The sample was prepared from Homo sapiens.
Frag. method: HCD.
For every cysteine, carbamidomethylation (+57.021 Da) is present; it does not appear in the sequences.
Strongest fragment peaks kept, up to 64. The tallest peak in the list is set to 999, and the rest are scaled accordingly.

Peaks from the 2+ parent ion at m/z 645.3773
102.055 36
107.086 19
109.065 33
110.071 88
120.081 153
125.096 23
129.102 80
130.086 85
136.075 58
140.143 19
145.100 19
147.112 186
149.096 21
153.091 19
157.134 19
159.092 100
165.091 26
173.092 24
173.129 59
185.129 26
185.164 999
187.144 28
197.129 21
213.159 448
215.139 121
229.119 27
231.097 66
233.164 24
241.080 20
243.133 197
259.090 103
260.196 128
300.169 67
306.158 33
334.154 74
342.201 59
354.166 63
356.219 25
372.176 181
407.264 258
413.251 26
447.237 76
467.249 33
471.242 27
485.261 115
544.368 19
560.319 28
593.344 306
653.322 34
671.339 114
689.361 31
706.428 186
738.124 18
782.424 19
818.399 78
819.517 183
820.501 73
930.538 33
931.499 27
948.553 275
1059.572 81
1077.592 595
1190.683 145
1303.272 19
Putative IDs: {"VLEELLWFIK": "confident, 99%"}
Elemental formula: C65H100N12O15; Mass error: -2.4 ppm; Share of listed intensity explained: 83%; Bond coverage: 9 of 9; Organism: Homo sapiens; Order not fixed by the main ion series: none
Ion assignments: 102.06 imm(E), 120.08 imm(F), 129.10 y1-18, 130.09 y1-17, 147.11 y1, 159.09 imm(W), 185.16 a2, 213.16 b2, 215.14 int LE-28, 231.10 int EE-28, 241.08 int EE-18, 243.13 int LE, 259.09 int EE, 260.20 y2, 300.17 int LW, 306.16 int WF-28, 334.15 int WF, 342.20 b3, 354.17 int LEE-18, 356.22 int ELL, 372.18 int LEE, 407.26 y3, 413.25 int LLW, 447.24 int LWF, 471.24 b4, 485.26 int LEEL, 560.32 int LLWF, 593.34 y4, 706.43 y5, 819.52 y6, 930.54 y7-18, 948.55 y7, 1077.59 y8, 1190.68 y9